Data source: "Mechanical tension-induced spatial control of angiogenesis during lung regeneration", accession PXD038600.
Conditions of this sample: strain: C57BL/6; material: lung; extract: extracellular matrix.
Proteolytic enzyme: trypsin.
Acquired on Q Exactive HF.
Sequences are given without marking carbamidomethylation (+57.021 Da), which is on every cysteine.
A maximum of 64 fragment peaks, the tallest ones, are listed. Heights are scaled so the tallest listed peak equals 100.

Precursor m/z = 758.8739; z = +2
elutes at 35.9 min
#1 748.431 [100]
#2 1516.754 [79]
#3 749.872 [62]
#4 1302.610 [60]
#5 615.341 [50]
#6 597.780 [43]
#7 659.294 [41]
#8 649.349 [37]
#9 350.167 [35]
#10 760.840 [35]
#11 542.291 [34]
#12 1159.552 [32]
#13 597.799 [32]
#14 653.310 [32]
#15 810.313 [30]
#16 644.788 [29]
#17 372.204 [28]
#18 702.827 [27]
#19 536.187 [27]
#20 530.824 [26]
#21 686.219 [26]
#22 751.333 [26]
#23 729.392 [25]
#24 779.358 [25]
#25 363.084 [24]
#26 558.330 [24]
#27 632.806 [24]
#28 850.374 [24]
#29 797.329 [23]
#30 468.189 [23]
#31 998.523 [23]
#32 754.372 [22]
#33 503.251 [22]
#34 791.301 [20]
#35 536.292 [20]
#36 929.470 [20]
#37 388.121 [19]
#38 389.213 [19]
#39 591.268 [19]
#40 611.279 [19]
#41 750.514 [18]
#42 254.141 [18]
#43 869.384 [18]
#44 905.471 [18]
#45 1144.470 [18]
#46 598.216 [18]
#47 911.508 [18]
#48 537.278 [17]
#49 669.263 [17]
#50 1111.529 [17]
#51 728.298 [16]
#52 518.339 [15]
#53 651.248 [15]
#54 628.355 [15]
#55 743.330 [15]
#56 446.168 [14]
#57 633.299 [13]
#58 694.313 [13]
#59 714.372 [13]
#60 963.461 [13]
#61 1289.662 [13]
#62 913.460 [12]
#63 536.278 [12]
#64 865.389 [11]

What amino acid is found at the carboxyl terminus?
K (lysine).

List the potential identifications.
LTGSCSYVIFQNK (prob. 99%)

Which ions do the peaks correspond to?
y3 389.213, y4 536.278, y6 748.431, y7 911.508, y8 998.523, y11 1302.610, b8-H2O 850.374, b9-H2O 963.461, p-H2O++ 749.872

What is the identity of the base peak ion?
m/z 748.431 = y6; the last 6 residues (VIFQNK), charge 1+.

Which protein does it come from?
von Willebrand factor (Vwf, Q8CIZ8), residues 1968 to 1980.

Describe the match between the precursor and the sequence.
The calculated m/z comes out at 758.8769, for an error of -3.9 ppm.